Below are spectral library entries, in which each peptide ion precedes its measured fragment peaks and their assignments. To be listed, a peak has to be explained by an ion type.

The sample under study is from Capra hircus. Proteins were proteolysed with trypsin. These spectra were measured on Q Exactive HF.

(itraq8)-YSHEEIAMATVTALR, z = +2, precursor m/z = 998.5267
110.071 | 39 <H immonium>
158.093 | 11 <y1-NH3>
175.119 | 72 <y1>
225.099 | 19 <int SH>
271.176 | 15 <y2-NH3>
359.240 | 11 <y3>
440.277 | 46 <a1>
460.287 | 17 <y4>
468.273 | 98 <b1>
483.182 | 19 <int SHEE>
527.310 | 14 <a2>
537.296 | 25 <b2-H2O>
555.303 | 33 <b2>
559.358 | 10 <y5>
567.788 | 76 <b7++>
633.307 | 16 <b8++>
660.403 | 15 <y6>
664.370 | 22 <a3>
668.824 | 10 <b9++>
674.354 | 11 <b3-H2O>
692.364 | 20 <b3>
710.345 | 21 <b10-H2O++>
731.444 | 22 <y7>
793.411 | 12 <a4>
821.404 | 27 <b4>
862.483 | 28 <y8>
922.452 | 10 <a5>
933.519 | 64 <y9>
950.448 | 41 <b5>
1046.602 | 58 <y10>
1063.533 | 21 <b6>
1134.569 | 24 <b7>
1157.633 | 11 <y11-H2O>
1175.646 | 65 <y11>
1286.678 | 13 <y12-H2O>
1304.688 | 64 <y12>
1441.747 | 56 <y13>
1510.765 | 10 <y14-H2O>
1528.779 | 100 <y14>
Estimated probability: 0.99

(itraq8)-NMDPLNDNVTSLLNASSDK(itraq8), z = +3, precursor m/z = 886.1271
173.129 | 3 <int VT-CO>
186.087 | 3 <int NA>
201.123 | 4 <int VT>
202.081 | 3 <int ND-CO>
228.134 | 4 <int LN>
230.077 | 9 <int ND>
299.171 | 3 <int LNA>
325.188 | 6 <int PLN>
344.120 | 6 <int NDN>
419.251 | 19 <b1>
440.214 | 10 <int DPLN>
451.314 | 23 <y1>
522.303 | 4 <a2>
550.293 | 18 <b2>
566.342 | 8 <y2>
648.287 | 3 <b3-NH3>
653.373 | 10 <y3>
665.319 | 100 <b3>
740.404 | 19 <y4>
762.369 | 9 <b4>
811.442 | 10 <y5>
847.461 | 6 <a5>
875.455 | 29 <b5>
908.461 | 3 <y6-NH3>
925.485 | 13 <y6>
989.499 | 10 <b6>
1038.571 | 7 <y7>
1104.528 | 13 <b7>
1201.541 | 4 <b8-NH3>
1218.569 | 17 <b8>
Estimated probability: 0.99

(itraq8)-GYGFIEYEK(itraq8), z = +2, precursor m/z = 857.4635
102.055 | 8 <E immonium>
136.076 | 38 <Y immonium>
265.118 | 9 <int EY-CO>
293.113 | 6 <int EY>
362.230 | 86 <b1>
368.159 | 5 <int YGF>
451.313 | 43 <y1>
497.299 | 48 <a2>
525.295 | 40 <b2>
562.350 | 5 <y2-H2O>
580.355 | 14 <y2>
582.315 | 73 <b3>
701.390 | 72 <a4>
729.383 | 100 <b4>
743.417 | 23 <y3>
814.474 | 16 <a5>
842.468 | 39 <b5>
854.456 | 6 <y4-H2O>
872.461 | 14 <y4>
943.512 | 11 <a6>
971.511 | 51 <b6>
985.537 | 5 <y5>
1106.574 | 8 <a7>
1134.577 | 12 <b7>
1189.619 | 7 <y7>
1263.625 | 15 <b8>
Estimated probability: 0.99

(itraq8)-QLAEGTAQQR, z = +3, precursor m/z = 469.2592
101.071 | 13 <Q immonium>
102.055 | 13 <E immonium>
112.087 | 3 <R-NH3 immonium>
131.082 | 2 <int GT-CO>
141.066 | 2 <int GT-H2O>
157.133 | 4 <int LA-CO>
158.093 | 5 <y1-NH3>
159.076 | 2 <int GT>
173.092 | 5 <int TA>
175.119 | 16 <y1>
185.128 | 3 <int LA>
200.103 | 3 <int AQ>
201.087 | 5 <int AE>
286.152 | 7 <y2-NH3>
303.179 | 7 <y2>
405.272 | 7 <a1>
414.210 | 5 <y3-NH3>
431.235 | 10 <y3>
433.268 | 100 <b1>
485.248 | 2 <y4-NH3>
502.273 | 14 <y4>
518.358 | 8 <a2>
529.327 | 2 <b2-NH3>
546.353 | 26 <b2>
603.321 | 6 <y5>
617.390 | 7 <b3>
642.333 | 6 <y6-H2O>
643.323 | 4 <y6-NH3>
660.343 | 26 <y6>
771.374 | 9 <y7-H2O>
789.386 | 19 <y7>
842.403 | 4 <y8-H2O>
860.425 | 7 <y8>
Estimated probability: 0.99